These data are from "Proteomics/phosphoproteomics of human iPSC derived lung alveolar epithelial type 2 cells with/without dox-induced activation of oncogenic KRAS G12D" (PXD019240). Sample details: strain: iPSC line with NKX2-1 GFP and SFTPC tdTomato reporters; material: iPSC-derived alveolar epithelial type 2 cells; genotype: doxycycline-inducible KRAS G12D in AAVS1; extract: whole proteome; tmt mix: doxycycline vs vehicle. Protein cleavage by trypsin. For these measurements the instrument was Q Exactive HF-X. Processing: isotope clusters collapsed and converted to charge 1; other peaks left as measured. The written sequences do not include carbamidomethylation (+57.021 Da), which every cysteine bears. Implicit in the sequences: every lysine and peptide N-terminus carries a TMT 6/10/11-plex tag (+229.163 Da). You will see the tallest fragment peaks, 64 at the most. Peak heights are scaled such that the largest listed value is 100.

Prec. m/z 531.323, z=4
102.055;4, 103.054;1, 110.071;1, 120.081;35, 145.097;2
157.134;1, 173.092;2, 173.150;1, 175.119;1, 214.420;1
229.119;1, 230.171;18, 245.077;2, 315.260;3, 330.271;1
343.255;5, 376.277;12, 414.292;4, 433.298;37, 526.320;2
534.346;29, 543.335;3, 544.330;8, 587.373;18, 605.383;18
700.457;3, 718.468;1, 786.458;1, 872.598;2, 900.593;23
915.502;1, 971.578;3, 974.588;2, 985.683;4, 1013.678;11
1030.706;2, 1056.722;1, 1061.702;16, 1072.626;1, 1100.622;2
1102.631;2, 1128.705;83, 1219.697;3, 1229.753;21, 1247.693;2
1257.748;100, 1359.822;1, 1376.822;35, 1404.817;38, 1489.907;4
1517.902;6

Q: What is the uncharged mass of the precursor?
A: Computed: 2121.263 Da. Method: (m/z − 1.00728) × 4.

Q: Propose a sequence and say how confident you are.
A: IAEKIDEFLATGK - secure

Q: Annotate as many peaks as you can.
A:
ion	m/z
b7	1257.748
b6	1128.705
b8	1404.817
y2	433.298
Imm-F	120.081
a8	1376.822
y3	534.346
b4	900.593
a7	1229.753
tag ion	230.171
y4	605.383
y4-H2O	587.373
y1	376.277
b5	1013.678
b9	1517.902
b1	343.255
a9	1489.907
a5	985.683
Imm-E	102.055
b2	414.292
y5-H2O	700.457
a1	315.260
b3	543.335
AT internal	173.092
DE internal	245.077
a4	872.598
AT-CO internal	145.097
y5	718.468
b10-NH3^2	786.458
ID internal	229.119

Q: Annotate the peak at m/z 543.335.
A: Ion: b3. m/z: 543.335. Corresponds to the first 3 residues (IAE), charge 1+.

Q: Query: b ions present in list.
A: b1, b2, b3, b4, b5, b6, b7, b8 and b9.